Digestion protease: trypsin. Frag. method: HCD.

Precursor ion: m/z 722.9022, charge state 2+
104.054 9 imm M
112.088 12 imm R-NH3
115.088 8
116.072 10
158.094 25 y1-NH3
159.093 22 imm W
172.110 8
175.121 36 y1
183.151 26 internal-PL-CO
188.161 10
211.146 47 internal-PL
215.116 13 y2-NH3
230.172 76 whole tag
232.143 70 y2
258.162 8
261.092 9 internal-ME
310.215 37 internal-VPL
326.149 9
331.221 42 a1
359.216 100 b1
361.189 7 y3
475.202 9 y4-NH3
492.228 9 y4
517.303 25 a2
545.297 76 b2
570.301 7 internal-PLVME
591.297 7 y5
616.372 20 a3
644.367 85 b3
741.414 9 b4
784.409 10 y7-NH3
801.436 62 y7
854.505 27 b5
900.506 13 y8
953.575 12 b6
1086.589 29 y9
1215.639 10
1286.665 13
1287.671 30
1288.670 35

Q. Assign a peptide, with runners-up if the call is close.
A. [TMT6plex]-EWVPLVMEGR [0.99]

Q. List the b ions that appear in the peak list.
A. b1, b2, b3, b4, b5 and b6.

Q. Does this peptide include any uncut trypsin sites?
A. No, none.